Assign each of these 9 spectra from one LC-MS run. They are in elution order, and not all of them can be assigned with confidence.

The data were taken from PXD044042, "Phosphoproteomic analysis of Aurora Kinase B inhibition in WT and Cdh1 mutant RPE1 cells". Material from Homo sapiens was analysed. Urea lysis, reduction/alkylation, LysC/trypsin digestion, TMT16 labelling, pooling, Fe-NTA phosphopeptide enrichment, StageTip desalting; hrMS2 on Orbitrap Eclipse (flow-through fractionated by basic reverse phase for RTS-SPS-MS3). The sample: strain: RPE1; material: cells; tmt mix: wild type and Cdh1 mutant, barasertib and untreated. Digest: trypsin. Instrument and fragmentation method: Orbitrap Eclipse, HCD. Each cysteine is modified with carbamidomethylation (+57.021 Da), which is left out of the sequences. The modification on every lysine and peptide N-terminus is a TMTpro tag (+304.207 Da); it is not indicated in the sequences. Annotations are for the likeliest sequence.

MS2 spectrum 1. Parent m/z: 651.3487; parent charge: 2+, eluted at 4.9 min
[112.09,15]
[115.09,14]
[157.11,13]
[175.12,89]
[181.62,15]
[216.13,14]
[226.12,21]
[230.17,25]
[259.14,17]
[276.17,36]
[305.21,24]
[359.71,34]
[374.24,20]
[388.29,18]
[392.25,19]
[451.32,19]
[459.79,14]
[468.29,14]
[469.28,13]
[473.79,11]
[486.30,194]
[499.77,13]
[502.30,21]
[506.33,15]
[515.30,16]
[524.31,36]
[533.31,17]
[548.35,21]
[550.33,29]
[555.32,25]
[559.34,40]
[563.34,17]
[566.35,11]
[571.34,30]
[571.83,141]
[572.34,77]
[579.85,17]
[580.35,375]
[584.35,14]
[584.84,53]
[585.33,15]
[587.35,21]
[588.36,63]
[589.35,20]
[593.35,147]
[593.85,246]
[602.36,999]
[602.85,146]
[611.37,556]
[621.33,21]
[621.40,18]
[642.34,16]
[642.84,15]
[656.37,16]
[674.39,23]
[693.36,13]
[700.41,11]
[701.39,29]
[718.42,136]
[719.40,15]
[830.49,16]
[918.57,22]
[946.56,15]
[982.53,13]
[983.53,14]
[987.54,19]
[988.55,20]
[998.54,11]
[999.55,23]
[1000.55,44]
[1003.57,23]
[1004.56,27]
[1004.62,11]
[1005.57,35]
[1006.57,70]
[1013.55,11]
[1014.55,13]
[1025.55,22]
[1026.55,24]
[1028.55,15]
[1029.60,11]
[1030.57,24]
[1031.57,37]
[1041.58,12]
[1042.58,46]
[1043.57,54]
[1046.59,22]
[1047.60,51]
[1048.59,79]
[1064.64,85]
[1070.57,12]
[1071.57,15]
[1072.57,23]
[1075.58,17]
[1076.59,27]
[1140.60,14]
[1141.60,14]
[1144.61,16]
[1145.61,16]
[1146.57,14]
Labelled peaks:
175.12: y1+
276.17: y2+
486.30: y4+
392.25: b1+
548.35: b2+
157.11: y1-H2O+
259.14: y2-NH3+
468.29: y4-H2O+
469.28: y4-NH3+
555.32: y5-H3PO4+
656.37: y6-H3PO4+
718.42: b4-H3PO4+
359.71: b4-H3PO4++
1029.60: b7-H3PO4+
515.30: b7-H3PO4++
621.40: a3+
602.36: prec-H3PO4++
642.34: prec-H2O++
642.84: prec-NH3++
112.09: imm R-NH3
305.21: cleaved tag
First choice: SRTS[+79.9663]PITR - 95%
PTMs: phosphorylation on S4; Elemental formula: C45[13C]7H94N15[15N]2O19P; Intensity explained: 34%; Backbone bonds with an ion: 5 of 7; Order not shown by the fragments: T3-S4, P5-I6

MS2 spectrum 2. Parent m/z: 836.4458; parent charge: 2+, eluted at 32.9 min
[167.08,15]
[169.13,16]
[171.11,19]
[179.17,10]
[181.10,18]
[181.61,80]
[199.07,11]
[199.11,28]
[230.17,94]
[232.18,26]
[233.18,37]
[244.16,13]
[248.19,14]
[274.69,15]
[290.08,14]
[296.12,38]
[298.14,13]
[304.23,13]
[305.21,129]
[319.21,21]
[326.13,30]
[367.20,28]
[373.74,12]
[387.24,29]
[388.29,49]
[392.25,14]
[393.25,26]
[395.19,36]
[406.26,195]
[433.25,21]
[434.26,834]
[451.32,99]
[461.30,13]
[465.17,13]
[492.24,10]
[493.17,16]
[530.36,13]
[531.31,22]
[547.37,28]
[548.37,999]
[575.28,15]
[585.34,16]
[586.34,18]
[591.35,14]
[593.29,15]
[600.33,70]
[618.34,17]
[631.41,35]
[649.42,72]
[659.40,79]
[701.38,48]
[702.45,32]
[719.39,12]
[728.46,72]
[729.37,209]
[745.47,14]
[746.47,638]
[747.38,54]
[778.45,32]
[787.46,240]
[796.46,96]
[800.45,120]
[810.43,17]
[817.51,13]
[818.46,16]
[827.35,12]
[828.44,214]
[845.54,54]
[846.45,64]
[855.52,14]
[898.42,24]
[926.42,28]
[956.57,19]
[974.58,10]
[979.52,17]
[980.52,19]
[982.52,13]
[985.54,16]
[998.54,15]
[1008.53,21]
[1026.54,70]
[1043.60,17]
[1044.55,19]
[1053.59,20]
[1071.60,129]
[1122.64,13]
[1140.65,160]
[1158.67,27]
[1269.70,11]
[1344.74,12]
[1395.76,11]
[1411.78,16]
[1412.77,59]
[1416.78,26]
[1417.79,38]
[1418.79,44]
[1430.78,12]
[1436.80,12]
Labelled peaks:
451.32: y1+
548.37: y2+
649.42: y3+
746.47: y4+
373.74: y4++
845.54: y5+
974.58: y6+
434.26: b1+
531.31: b2+
827.35: b4+
926.42: b5+
530.36: y2-H2O+
631.41: y3-H2O+
728.46: y4-H2O+
956.57: y6-H2O+
1043.60: y7-H3PO4+
1140.65: y8-H3PO4+
600.33: b3-H3PO4+
729.37: b4-H3PO4+
828.44: b5-H3PO4+
1026.54: b7-H3PO4+
406.26: a1+
898.42: a5+
787.46: prec-H3PO4++
171.11: int PT-CO
181.10: int PT-H2O
199.11: int PT
493.17: int PS[+79.9663]EV
305.21: cleaved tag
First choice: EPS[+79.9663]EVPTPK - 99%
PTMs: phosphorylation on S3; Elemental formula: C59[13C]14H121N12[15N]4O25P; Intensity explained: 69%; Backbone bonds with an ion: 8 of 8; Order not shown by the fragments: none

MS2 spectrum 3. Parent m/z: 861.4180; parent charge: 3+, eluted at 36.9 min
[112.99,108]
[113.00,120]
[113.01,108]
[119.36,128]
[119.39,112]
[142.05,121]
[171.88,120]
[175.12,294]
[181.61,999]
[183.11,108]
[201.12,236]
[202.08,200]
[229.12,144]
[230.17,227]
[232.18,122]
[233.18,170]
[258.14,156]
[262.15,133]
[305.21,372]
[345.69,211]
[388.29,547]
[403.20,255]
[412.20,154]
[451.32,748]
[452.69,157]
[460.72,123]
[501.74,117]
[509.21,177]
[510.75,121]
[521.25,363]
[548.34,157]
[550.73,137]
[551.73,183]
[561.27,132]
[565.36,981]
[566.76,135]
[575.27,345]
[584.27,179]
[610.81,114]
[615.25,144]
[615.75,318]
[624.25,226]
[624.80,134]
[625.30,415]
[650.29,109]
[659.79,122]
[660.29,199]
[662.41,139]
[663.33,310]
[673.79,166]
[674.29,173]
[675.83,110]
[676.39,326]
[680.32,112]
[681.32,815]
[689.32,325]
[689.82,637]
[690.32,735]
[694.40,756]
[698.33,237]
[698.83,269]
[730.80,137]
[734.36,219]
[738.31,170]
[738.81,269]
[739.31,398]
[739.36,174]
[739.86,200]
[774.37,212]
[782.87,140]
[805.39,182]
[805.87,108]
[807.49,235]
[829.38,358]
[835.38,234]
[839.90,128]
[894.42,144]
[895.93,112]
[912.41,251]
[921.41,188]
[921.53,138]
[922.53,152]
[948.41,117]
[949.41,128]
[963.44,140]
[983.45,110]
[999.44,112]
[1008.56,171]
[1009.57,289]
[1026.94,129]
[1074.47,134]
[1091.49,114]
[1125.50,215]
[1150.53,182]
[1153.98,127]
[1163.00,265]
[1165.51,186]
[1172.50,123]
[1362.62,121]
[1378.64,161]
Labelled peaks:
451.32: y1+
565.36: y2+
694.40: y3+
807.49: y4+
921.53: y5+
1008.56: y6+
509.21: b5++
624.25: b7++
673.79: b8++
738.31: b9++
548.34: y2-NH3+
676.39: y3-H2O+
345.69: b3-H3PO4++
805.39: b4-H3PO4+
403.20: b4-H3PO4++
510.75: b6-H3PO4++
550.73: b6-H2O++
575.27: b7-H3PO4++
615.25: b7-H2O++
624.80: b8-H3PO4++
689.32: b9-H3PO4++
895.93: b13-H3PO4++
305.21: cleaved tag
674.29: b8++ isotope
738.81: b9++ isotope
739.31: b9++ 2nd isotope
922.53: y5+ isotope
First choice: RCS[+79.9663]DNTEVEVSNLENK - 98%
PTMs: phosphorylation on S3; Elemental formula: C90[13C]14H175N26[15N]4O41PS; Intensity explained: 33%; Backbone bonds with an ion: 10 of 15; Order not shown by the fragments: R1-N5, T6-E7

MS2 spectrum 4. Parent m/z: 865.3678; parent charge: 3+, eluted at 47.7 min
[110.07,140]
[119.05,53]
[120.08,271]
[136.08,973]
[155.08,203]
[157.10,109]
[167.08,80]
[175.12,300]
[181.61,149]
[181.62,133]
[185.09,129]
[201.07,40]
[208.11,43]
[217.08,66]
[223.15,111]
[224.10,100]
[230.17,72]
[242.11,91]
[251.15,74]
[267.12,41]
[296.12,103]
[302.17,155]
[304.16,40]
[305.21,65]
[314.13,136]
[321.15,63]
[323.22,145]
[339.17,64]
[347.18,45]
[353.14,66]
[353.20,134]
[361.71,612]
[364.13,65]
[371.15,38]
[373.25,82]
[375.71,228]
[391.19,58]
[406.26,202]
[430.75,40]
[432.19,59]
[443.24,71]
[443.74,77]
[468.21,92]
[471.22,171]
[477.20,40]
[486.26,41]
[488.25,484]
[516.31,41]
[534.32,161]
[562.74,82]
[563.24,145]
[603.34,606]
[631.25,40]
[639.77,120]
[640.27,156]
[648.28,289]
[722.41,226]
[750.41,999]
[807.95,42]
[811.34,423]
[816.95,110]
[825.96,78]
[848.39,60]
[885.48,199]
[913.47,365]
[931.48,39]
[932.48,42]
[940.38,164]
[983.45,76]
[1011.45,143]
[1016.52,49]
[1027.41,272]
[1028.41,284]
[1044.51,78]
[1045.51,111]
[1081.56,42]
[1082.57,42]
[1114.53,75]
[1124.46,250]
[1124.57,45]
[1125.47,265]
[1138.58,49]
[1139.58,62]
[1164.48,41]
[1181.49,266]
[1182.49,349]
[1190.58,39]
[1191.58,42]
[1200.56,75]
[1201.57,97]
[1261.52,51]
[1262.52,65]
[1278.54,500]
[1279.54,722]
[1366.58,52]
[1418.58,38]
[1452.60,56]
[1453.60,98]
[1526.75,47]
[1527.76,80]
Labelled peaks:
175.12: y1+
304.16: y2+
391.19: y3+
488.25: y4+
648.28: y5+
811.34: y6+
940.38: y7+
1027.41: y8+
1124.46: y9+
562.74: y9++
1181.49: y10+
1278.54: y11+
639.77: y11++
1452.60: y13+
406.26: b1+
534.32: b2+
848.39: b4+
1011.45: b5+
471.22: y4-NH3+
631.25: y5-NH3+
1261.52: y11-NH3+
516.31: b2-H2O+
603.34: b3-H3PO4+
750.41: b4-H3PO4+
913.47: b5-H3PO4+
1044.51: b6-H3PO4+
1125.47: b6-NH3+
1453.60: b10-NH3+
983.45: a5+
155.08: int PG
157.10: int SP-CO
167.08: int SP-H2O
185.09: int SP
217.08: int SE
224.10: int SPG-H2O
242.11: int SPG
296.12: int PSE-H2O
314.13: int PSE
339.17: int SPGP
371.15: int GPSE
468.21: int PGPSE
477.20: int PSEY
120.08: imm F
136.08: imm Y
305.21: cleaved tag
640.27: y11++ isotope
1028.41: y8+ isotope
1182.49: y10+ isotope
1262.52: y11-NH3+ isotope
1279.54: y11+ isotope
First choice: TQS[+79.9663]FYMSSPGPSEYCPSER - 99%
PTMs: phosphorylation on S3; Elemental formula: C102[13C]7H162N25[15N]2O40PS2; Intensity explained: 70%; Backbone bonds with an ion: 16 of 18; Order not shown by the fragments: S3-F4

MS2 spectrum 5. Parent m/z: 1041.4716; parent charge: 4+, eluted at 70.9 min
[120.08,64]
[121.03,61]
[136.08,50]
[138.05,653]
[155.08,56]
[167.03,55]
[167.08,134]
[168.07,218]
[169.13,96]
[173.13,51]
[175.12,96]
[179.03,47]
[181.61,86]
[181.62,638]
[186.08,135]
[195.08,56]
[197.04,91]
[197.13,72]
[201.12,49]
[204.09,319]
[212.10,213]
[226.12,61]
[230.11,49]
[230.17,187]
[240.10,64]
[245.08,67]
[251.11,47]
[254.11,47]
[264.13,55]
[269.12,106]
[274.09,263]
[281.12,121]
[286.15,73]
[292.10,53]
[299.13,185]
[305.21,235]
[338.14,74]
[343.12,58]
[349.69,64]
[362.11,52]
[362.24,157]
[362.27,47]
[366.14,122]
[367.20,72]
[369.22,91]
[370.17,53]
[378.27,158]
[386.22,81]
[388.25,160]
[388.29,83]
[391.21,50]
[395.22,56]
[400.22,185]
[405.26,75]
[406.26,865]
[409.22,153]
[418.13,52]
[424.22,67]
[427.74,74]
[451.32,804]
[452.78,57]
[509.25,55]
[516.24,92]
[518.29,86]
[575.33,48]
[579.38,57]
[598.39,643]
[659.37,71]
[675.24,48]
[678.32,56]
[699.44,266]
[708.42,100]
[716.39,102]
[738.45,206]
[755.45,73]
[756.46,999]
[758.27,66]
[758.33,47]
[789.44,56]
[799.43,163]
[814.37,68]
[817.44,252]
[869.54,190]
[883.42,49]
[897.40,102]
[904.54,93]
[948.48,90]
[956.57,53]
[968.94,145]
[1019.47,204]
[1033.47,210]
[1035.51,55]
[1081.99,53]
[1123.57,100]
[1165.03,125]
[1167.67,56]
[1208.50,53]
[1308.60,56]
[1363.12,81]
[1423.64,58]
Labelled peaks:
451.32: y1+
598.39: y2+
699.44: y3+
756.46: y4+
869.54: y5+
956.57: y6+
1167.67: y8+
406.26: b1+
814.37: b5+
738.45: y4-H2O+
575.33: y8-H2O++
659.37: b4-H3PO4+
716.39: b5-H3PO4+
817.44: b6-H3PO4+
897.40: b6-H2O+
948.48: b7-H3PO4+
1035.51: b8-H3PO4+
1308.60: b11-H3PO4+
1423.64: b12-H3PO4+
968.94: b16-H3PO4++
1033.47: b17-H3PO4++
1081.99: b18-H3PO4++
378.27: a1+
155.08: int GP
173.13: int SL-CO
201.12: int SL
212.10: int PN
245.08: int DE
269.12: int GPN
281.12: int PNS-H2O
286.15: int ER
299.13: int PNS
362.11: int PPS[+79.9663]
370.17: int TGPN
675.24: int PPS[+79.9663]PSE
120.08: imm F
305.21: cleaved tag
First choice: TPS[+79.9663]SGTMSSADDLDEREPPS[+79.9663]PSETGPNSLGTFK - 40%; alternatively TPSS[+79.9663]GTMSSADDLDEREPPS[+79.9663]PSETGPNSLGTFK - 25%; alternatively TPS[+79.9663]SGTMSSADDLDEREPPSPS[+79.9663]ETGPNSLGTFK - 10%; alternatively TPSS[+79.9663]GTMSSADDLDEREPPSPS[+79.9663]ETGPNSLGTFK - 5%

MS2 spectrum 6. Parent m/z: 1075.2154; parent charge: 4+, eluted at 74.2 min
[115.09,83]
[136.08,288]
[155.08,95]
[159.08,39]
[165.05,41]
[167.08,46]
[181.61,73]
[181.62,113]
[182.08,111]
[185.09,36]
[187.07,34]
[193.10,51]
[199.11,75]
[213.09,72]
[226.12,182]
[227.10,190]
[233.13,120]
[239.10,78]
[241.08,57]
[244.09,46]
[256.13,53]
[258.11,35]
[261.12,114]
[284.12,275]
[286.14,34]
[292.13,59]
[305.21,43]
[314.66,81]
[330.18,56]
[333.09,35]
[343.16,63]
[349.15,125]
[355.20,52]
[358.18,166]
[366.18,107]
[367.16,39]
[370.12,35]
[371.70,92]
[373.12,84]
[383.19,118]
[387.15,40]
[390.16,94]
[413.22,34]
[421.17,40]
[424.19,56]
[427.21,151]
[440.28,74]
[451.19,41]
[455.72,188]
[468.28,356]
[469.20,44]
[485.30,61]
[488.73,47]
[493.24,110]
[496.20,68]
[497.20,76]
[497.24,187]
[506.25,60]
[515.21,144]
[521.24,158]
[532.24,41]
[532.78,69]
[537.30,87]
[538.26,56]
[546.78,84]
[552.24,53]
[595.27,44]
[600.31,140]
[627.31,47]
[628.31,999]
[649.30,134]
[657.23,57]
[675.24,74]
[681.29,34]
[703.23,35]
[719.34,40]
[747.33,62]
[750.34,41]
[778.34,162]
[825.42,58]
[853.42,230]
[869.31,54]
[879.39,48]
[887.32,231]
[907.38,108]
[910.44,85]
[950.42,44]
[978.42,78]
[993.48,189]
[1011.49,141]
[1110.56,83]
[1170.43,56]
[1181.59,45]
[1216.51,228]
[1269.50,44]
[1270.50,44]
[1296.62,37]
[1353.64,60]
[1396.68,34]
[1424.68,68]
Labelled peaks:
182.08: y1+
239.10: y2+
1216.51: y10+
468.28: b1+
628.31: b2+
853.42: b4+
910.44: b5+
1011.49: b6+
1110.56: b7+
1181.59: b8+
1296.62: b9+
1353.64: b10+
1424.68: b11+
292.13: y3-H2O+
421.17: y4-H2O+
993.48: b6-H2O+
440.28: a1+
600.31: a2+
825.42: a4+
1396.68: a11+
226.12: int GAP
244.09: int ADG
256.13: int APS
258.11: int EAG
284.12: int PGE
286.14: int VAD
333.09: int GDC
343.16: int VADG
358.18: int YPP
367.16: int PDPG
373.12: int DCP
383.19: int PGEV
387.15: int QEE
390.16: int PEY
424.19: int PYY
496.20: int PDPGE
515.21: int PSGTGD
521.24: int YPPY
552.24: int PYYQ
595.27: int PDPGEV
649.30: int PPYYQ
681.29: int PYYQE
747.33: int PEYPPY
778.34: int PPYYQE
136.08: imm Y
305.21: cleaved tag
First choice: YCPQGTVADGAPSGTGDCPDPGEVPEYPPYYQEEAGY - 90%
PTMs: only the fixed ones; Elemental formula: C182[13C]7H266N42[15N]2O67S2; Intensity explained: 58%; Backbone bonds with an ion: 13 of 36; Order not shown by the fragments: P3-Q4, P12-Y27, P28-A35

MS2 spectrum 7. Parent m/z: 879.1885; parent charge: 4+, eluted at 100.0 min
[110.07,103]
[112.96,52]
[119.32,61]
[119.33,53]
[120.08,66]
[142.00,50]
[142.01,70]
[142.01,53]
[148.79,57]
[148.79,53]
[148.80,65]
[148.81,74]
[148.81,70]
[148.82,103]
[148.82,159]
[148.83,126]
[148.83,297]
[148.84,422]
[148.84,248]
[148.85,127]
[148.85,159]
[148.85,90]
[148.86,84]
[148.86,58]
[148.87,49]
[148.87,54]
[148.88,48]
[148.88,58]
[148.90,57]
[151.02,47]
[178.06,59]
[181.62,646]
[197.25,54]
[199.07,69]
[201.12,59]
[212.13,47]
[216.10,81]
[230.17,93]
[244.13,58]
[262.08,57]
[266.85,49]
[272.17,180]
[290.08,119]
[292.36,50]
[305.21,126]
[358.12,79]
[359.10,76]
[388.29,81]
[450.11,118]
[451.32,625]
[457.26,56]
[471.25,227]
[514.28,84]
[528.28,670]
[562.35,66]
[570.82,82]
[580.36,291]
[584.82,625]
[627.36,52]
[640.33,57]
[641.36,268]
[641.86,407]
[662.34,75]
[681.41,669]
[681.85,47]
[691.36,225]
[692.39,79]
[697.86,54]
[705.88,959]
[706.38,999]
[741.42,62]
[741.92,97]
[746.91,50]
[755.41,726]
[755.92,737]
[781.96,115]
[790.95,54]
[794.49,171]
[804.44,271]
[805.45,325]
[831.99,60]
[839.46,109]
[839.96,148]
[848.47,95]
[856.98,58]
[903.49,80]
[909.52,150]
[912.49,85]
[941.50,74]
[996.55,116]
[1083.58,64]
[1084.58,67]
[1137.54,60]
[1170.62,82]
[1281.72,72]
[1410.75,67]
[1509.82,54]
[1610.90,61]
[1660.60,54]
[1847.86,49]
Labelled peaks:
451.32: y1+
580.36: y2+
681.41: y3+
794.49: y4+
909.52: y5+
996.55: y6+
1083.58: y7+
1170.62: y8+
691.36: b3+
804.44: b4+
941.50: b5+
471.25: b5++
528.28: b6++
584.82: b7++
1281.72: b8+
641.36: b8++
1410.75: b9+
705.88: b9++
1509.82: b10+
755.41: b10++
848.47: b12++
912.49: b13++
562.35: y2-H2O+
746.91: b10-NH3++
839.46: b12-H2O++
903.49: b13-H2O++
216.10: int SQ
262.08: int CE-CO
290.08: int CE
450.11: int CCE
110.07: imm H
305.21: cleaved tag
641.86: b8++ isotope
706.38: b9++ isotope
755.92: b10++ isotope
839.96: b12-H2O++ isotope
1084.58: y7+ isotope
First choice: EQELHNLLEVVSQCCEASSSDITEK - 99%
PTMs: only the fixed ones; Elemental formula: C134[13C]14H243N35[15N]4O54S2; Intensity explained: 62%; Backbone bonds with an ion: 18 of 24; Order not shown by the fragments: E1-E3, V11-S12, C14-A17

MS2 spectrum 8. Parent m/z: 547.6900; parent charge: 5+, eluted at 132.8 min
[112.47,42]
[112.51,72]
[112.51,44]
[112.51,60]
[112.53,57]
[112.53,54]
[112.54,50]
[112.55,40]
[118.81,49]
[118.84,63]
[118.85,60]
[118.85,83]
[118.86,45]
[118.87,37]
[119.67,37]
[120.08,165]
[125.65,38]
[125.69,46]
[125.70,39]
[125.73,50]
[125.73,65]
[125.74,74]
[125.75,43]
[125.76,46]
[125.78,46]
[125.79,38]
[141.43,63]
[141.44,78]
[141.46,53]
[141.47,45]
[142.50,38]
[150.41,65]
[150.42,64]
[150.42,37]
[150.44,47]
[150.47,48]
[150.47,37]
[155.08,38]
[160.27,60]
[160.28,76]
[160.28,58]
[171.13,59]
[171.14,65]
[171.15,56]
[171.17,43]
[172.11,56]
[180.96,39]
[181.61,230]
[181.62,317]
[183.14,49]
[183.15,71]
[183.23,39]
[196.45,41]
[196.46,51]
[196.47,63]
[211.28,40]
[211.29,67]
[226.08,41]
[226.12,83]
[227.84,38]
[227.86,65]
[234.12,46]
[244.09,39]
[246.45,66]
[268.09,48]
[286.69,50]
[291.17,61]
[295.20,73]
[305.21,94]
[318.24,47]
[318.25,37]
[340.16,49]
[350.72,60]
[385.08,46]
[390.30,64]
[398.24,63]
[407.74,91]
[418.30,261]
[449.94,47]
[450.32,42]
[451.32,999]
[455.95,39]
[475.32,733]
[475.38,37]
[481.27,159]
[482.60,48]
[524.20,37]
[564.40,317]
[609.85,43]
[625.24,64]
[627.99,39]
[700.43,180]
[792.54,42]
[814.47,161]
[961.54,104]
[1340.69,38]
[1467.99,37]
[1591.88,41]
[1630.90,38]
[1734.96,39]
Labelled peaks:
451.32: y1+
564.40: y2+
418.30: b1+
475.32: b2+
700.43: b4+
814.47: b5+
961.54: b6+
390.30: a1+
340.16: int PQN
120.08: imm F
305.21: cleaved tag
First choice: LGPQNFIDETS[+79.9663]DIENLLK - 55%; alternatively LGPQNFIDET[+79.9663]SDIENLLK - 35%

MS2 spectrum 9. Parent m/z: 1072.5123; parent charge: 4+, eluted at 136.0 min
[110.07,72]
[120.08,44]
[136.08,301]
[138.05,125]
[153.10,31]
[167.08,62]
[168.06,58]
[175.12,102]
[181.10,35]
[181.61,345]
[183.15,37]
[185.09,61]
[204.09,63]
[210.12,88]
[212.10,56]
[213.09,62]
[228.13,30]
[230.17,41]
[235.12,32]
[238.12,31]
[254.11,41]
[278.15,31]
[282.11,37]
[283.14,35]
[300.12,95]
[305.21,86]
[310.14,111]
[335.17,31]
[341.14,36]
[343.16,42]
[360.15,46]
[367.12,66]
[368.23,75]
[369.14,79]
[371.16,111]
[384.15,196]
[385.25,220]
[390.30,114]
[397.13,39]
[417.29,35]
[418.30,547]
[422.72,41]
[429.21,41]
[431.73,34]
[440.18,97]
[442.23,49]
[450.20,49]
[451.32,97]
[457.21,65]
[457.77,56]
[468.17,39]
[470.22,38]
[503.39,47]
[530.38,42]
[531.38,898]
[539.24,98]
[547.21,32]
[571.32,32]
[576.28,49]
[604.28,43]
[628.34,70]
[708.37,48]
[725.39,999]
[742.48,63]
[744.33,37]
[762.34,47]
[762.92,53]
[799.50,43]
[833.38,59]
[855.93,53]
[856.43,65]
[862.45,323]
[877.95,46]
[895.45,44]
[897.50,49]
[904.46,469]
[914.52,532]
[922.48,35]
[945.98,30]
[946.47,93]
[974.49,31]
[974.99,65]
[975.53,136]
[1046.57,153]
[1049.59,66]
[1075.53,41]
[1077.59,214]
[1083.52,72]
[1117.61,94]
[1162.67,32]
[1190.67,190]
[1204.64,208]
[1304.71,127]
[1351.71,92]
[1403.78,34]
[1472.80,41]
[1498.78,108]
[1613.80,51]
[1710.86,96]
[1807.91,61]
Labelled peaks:
175.12: y1+
385.25: y3+
571.32: y5+
628.34: y6+
725.39: y7+
862.45: y8+
431.73: y8++
975.53: y9+
1046.57: y10+
1117.61: y11+
1204.64: y12+
1351.71: y13+
1498.78: y14+
1613.80: y15+
1710.86: y16+
855.93: y16++
1807.91: y17+
904.46: y17++
418.30: b1+
531.38: b2+
742.48: b4+
799.50: b5+
914.52: b6+
1077.59: b7+
1190.67: b8+
1304.71: b9+
1403.78: b10+
368.23: y3-NH3+
708.37: y7-NH3+
422.72: y8-H2O++
895.45: y17-H2O++
945.98: y18-H3PO4++
974.49: y19-H3PO4++
1075.53: y21-H3PO4++
897.50: b6-NH3+
1472.80: b11-H3PO4+
390.30: a1+
503.39: a2+
1049.59: a7+
1162.67: a8+
167.08: int PS-H2O
185.09: int PS
212.10: int PN
213.09: int PD
228.13: int LN
235.12: int HP
282.11: int PSD-H2O
300.12: int PSD
310.14: int PPD
341.14: int PGGE
360.15: int PDF
371.16: int PSDA
384.15: int PNGD
457.21: int PPDF
470.22: int PSDAV
547.21: int PNGDY
604.28: int PPDFF
110.07: imm H
120.08: imm F
136.08: imm Y
305.21: cleaved tag
856.43: y16++ isotope
974.99: y19-H3PO4++ isotope
First choice: LLPNGDYLNVS[+79.9663]PSDAVTTGT[+79.9663]PPDFFSAALHPGGEPLR - 80%; alternatively LLPNGDYLNVSPS[+79.9663]DAVTTGT[+79.9663]PPDFFSAALHPGGEPLR - 10%